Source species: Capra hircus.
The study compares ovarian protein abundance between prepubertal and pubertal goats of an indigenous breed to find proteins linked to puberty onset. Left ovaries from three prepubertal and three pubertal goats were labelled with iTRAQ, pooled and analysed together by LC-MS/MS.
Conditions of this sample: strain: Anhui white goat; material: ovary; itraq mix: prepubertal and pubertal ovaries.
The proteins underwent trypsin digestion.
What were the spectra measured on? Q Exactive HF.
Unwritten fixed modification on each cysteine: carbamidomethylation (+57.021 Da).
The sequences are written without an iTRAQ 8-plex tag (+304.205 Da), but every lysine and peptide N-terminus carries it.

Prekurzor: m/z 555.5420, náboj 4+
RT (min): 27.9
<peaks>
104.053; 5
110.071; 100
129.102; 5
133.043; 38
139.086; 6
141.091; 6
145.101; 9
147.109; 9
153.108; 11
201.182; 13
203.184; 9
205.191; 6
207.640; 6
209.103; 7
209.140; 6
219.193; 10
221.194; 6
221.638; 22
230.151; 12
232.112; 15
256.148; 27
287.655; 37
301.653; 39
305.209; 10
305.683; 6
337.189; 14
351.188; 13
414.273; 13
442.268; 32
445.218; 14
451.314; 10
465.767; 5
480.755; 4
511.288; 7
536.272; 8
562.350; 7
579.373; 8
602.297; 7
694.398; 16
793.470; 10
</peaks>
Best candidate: HCVMGVTEAHVDQK
Estimated confidence: 0.99
Other possibilities: none found
Mods: only the fixed ones
Molecular formula: C80[13C]14H155N27[15N]2O28S2
Intensity explained: 62%
Backbone bonds with an ion: 9 of 13
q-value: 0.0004
Measured neutral mass: 2218.139 Da
Order taken from the database: M4-G5, V6-A9
Annotation:
104.053 → imm M
110.071 → imm H
133.043 → imm C(cam)
209.103 → int. AH
221.638 → b1(2+)
301.653 → b2(2+)
305.209 → cleaved tag
351.188 → b3(2+)
414.273 → a1
442.268 → b1
445.218 → b5(2+)
451.314 → y1
465.767 → y5(2+)
536.272 → b7-H2O(2+)
562.350 → y2-NH3
579.373 → y2
602.297 → b2
694.398 → y3
793.470 → y4